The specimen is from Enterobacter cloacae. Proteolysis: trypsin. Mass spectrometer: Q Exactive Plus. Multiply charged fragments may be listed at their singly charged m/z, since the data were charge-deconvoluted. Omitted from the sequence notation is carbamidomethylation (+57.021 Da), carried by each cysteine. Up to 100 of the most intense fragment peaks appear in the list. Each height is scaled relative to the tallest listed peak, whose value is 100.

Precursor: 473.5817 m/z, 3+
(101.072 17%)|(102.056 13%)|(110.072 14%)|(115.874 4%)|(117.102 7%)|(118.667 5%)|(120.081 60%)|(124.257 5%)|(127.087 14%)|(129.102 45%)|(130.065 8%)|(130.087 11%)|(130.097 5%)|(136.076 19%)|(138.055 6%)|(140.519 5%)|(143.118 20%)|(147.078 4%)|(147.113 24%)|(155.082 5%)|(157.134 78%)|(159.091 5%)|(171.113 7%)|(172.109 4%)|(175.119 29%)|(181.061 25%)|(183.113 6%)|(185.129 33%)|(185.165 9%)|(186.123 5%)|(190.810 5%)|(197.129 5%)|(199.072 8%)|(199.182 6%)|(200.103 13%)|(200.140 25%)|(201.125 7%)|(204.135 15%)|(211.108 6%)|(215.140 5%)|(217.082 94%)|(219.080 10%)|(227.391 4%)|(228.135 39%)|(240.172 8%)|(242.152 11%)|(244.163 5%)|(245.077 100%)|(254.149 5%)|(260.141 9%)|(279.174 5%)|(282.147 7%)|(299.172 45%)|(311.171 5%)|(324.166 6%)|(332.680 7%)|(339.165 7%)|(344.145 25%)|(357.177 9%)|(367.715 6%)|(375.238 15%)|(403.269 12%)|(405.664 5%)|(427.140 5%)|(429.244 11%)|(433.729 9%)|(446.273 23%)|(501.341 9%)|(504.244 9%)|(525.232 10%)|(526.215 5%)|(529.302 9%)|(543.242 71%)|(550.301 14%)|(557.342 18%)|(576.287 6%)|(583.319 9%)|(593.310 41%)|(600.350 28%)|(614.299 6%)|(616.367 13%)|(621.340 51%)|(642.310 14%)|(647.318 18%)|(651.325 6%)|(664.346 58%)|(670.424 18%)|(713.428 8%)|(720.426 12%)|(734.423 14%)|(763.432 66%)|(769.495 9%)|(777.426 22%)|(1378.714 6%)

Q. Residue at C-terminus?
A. It is lysine (K).

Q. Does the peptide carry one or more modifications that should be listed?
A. Yes: oxidation on M9 and carbamylation on K11.

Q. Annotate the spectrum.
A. y_1 +K 147.113; y_2 +G 204.135; y_3 +K(carb) 375.238; y_4 +A 446.273; y_5 +M(ox) 593.310; y_6 +A 664.346; y_6 2+ 332.680; y_7 +I 777.426; b_2 +DE 245.077; b_3 +V 344.145; b_5 +QA 543.242; b_6 +V 642.310; y_1-H2O 129.102; y_1-NH3 130.087; y_2-H2O 186.123; y_4-NH3 429.244; y_5-NH3 576.287; y_6-CH4SO 600.350; y_6-NH3 647.318; y_6-NH3 2+ 324.166; y_7-CH4SO 713.428; b_5-H2O 525.232; b_5-NH3 526.215; a_2 217.082; int VQA 299.172; int EVQ-H2O 339.165; int EVQ 357.177; immonium Q 101.072; immonium E 102.056

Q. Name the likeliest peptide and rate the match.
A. DEVQAVIAM(ox)AK(carb)GK
P(correct): 90%
Other possibilities: none found

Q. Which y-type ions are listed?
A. y1, y2, y3, y4, y5, y6 and y7.

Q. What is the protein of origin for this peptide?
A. Putative 4-hydroxy-4-methyl-2-oxoglutarate aldolase (HWQ14_06315, A0A7H8UD24), residues 181 to 193.

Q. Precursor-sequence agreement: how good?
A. Referenced to the computed m/z of 473.5818, the error is -0.2 ppm.

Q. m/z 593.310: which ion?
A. m/z 593.310, ion y_5, the last 5 residues (MAKGK), charge 1+.